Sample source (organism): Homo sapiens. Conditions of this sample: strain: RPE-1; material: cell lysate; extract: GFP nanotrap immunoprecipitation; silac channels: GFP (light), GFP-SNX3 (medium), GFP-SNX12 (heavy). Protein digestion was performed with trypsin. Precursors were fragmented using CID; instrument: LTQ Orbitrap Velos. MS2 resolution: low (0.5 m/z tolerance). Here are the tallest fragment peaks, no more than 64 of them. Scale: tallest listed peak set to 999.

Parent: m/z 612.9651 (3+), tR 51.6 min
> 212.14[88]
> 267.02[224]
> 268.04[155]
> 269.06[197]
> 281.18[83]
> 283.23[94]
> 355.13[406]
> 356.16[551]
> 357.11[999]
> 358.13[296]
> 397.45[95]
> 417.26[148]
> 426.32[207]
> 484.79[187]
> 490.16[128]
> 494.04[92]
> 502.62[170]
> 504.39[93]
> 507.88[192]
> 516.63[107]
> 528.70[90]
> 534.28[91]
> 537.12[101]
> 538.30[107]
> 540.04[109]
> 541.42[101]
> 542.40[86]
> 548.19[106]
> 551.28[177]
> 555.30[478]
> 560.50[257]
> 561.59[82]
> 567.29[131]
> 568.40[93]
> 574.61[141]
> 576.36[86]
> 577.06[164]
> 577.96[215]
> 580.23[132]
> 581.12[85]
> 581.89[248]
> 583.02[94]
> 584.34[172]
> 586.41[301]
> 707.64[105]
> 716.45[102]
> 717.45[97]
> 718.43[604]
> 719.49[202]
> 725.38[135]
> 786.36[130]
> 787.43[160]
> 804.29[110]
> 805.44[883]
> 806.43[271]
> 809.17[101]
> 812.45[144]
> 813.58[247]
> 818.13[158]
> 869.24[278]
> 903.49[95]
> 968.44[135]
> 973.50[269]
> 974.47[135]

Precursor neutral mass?
From (m/z − 1.00728) × 3 we get 1835.873 Da.

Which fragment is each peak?
212.14 = y2 +GK[Label:13C(6)15N(2)] | 555.30 = y5 +ETI | 718.43 = y6 +Y | 805.44 = y7 +S | 968.44 = y8 +Y | 484.79 = y8^2+ | 818.13 = y15^2+ | 725.38 = b7 | 812.45 = b8 +S | 560.50 = b11^2+ +GYS | 813.58 = b15^2+ | 538.30 = y5-NH3 | 787.43 = y7-H2O | 426.32 = y4 or b4 | 719.49 = y6 isotope | 806.43 = y7 isotope

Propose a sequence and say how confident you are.
TTK[Label:13C(6)15N(2)]SPSDSGYSYETIGK[Label:13C(6)15N(2)]
P(correct): 0.99

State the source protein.
Microtubule-associated protein 1B (MAP1B, P46821), residues 1912 to 1928.

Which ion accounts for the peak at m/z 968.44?
m/z 968.44 is labelled y8, which refers to the last 8 residues (YSYETIGK), charge 1+.

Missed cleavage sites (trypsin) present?
Missed cleavages: none.

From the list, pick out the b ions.
b7, b8, b11 and b15.